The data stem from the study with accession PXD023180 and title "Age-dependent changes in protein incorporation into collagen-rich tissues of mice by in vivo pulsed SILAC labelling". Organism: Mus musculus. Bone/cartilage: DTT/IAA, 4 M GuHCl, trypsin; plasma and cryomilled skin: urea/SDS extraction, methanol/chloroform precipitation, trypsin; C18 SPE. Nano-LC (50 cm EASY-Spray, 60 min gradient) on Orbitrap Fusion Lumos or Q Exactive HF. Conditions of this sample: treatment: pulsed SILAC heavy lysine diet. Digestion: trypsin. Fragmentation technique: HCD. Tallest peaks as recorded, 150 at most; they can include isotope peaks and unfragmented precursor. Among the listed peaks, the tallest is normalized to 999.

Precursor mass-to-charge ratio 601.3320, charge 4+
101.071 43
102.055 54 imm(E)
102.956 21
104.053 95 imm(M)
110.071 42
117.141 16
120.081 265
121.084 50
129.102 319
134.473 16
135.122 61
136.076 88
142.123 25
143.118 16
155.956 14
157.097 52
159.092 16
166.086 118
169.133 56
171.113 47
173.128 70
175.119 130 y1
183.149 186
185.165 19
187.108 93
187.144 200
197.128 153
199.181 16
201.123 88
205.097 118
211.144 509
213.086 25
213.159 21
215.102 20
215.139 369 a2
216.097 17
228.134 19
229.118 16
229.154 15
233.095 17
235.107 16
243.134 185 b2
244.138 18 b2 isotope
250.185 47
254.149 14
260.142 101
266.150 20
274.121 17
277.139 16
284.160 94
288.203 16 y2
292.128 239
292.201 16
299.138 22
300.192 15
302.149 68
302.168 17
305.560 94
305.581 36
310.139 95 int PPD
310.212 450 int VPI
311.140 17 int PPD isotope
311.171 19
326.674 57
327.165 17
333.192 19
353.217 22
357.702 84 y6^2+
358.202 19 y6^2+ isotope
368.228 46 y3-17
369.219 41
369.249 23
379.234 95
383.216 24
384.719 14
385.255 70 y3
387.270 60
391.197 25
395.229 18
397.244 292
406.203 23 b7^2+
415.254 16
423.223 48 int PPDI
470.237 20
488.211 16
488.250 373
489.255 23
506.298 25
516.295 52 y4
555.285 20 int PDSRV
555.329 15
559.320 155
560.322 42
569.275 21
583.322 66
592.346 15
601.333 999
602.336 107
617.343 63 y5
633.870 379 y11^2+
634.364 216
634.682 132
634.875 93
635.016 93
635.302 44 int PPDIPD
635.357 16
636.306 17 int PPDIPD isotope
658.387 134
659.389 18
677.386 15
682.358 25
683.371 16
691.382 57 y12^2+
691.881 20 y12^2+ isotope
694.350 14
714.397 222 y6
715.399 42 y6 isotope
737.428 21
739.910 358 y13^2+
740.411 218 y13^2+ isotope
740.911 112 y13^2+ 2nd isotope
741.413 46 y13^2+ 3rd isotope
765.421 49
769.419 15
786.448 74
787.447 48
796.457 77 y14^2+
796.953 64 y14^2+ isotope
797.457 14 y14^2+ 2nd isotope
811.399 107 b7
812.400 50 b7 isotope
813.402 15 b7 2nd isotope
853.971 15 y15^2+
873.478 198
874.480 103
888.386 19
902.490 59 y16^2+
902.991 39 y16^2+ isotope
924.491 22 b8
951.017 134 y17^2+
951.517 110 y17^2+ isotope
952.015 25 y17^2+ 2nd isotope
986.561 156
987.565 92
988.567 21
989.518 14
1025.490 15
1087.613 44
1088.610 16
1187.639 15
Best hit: LEMKPPDIPDSRVPIPTMPIR
ID confidence: 0.90
Close rivals: -
Formula: C107H180N28O30S2
Precursor error: +5.3 ppm
Matched intensity: 34%
Bond coverage: 14 of 20
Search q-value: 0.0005
Observed mass: 2401.299 Da
Residues whose order the peaks leave open: L1-E2, M3-K4, S11-I15
Probably co-isolated: ITLSQVGDVLR (2+), giving y3 387.270, b4 415.254, y5 559.320, y6 658.387, y7 786.448, y8 873.478, y9 986.561, y10 1087.613